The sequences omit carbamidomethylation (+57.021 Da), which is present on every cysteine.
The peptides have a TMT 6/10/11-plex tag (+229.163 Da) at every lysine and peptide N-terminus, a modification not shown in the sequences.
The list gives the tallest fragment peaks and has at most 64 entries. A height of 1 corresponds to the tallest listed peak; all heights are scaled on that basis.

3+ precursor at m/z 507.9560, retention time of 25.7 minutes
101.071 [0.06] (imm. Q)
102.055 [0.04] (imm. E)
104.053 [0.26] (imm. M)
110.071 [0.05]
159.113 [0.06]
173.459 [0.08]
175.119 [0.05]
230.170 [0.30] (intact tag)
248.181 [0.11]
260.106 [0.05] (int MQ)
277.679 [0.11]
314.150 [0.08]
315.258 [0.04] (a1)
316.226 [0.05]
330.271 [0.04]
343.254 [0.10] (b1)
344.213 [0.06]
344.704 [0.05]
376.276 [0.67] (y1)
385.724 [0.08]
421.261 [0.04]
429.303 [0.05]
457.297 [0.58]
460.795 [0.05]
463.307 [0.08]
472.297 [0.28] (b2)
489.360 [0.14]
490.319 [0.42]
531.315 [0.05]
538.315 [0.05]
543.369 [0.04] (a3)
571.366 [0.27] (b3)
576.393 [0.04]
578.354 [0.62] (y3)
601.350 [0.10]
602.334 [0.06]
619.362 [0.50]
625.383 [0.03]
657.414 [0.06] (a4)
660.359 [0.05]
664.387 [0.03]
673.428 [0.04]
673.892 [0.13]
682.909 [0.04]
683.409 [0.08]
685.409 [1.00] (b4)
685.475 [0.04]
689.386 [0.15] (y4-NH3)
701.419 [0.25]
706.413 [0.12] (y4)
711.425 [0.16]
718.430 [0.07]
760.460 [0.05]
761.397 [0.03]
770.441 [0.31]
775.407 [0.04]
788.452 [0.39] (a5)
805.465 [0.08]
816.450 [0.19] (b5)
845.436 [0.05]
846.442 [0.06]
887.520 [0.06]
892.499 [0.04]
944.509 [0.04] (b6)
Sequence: LEVNMQAMK
Confidence: very high, 99%
Modifications: only the fixed ones; Elemental formula: C60[13C]8H118N14[15N]2O18S2; Theoretical neutral mass: 1520.8461 Da; Precursor mass error: +0.1 ppm; Explained intensity: 50%; Bond coverage: 7 of 8; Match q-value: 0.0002; From protein: Myosin-10 (MYH10, P35580); Protein positions: 1565-1573; Measured neutral mass: 1520.846 Da

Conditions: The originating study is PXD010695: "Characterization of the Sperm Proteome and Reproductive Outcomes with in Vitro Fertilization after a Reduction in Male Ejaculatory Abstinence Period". Sample species: Homo sapiens. The sample: material: sperm from semen; clinical group: normal. Protease used: trypsin. Spectra were recorded on Orbitrap Fusion using HCD fragmentation.